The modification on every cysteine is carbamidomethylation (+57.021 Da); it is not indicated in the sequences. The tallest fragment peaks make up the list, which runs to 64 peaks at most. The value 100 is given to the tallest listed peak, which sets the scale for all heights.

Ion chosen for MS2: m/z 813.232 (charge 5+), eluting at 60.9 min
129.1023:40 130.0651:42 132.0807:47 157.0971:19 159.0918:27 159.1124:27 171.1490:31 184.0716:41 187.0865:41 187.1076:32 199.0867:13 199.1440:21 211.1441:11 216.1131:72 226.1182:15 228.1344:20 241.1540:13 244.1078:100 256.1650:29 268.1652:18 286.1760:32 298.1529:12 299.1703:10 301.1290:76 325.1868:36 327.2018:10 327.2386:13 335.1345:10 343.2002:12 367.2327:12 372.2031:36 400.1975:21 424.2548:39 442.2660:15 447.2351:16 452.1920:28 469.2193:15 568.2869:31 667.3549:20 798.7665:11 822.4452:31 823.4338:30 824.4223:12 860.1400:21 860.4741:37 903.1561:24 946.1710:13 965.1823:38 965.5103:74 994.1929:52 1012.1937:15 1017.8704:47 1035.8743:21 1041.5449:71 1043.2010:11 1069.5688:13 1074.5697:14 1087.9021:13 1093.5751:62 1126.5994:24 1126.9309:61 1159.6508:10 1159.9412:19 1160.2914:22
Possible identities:
#1 GWGVSVVVGVAASGEEIATRPFQLVTGRTWKGTAFGGWK 0.90
Modifications: none
Molecular formula: C187H285N51O51
Theoretical neutral mass: 4061.1276 Da
From protein: Alcohol dehydrogenase class-3 (ADH5, P11766)
Position in protein: 285-323
Taxon: Homo sapiens
Identified fragments:
y1-H2O: 129.1023
int(GV): 157.0971
imm W: 159.0918
int(VS-CO): 159.1124
int(VV-CO): 171.1490
int(VS): 187.1076
int(VV): 199.1440
a2: 216.1131
int(GVA): 228.1344
b2: 244.1078
int(VVG): 256.1650
int(VSV-H2O): 268.1652
int(VSV): 286.1760
int(GVAA): 299.1703
b3: 301.1290
int(VGVA): 327.2018
int(GVSV): 343.2002
y3-H2O: 372.2031
b4: 400.1975
int(QLVT): 442.2660
y4: 447.2351
b5-H2O: 469.2193
b6-H2O: 568.2869
b7-H2O: 667.3549
y21^3+: 798.7665
y22^3+: 822.4452
y23^3+: 860.1400
y23^3+ isotope: 860.4741
y24^3+: 903.1561
y25^3+: 946.1710
y26^3+: 965.1823
y26^3+ isotope: 965.5103
y27^3+: 994.1929
y28^3+: 1017.8704
y29^3+: 1041.5449
y30^3+: 1074.5697
y31^3+: 1093.5751
y32^3+: 1126.5994
y32^3+ isotope: 1126.9309

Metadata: The origin of the sample is Homo sapiens. Cleavage enzyme: trypsin. Fragmentation used: HCD.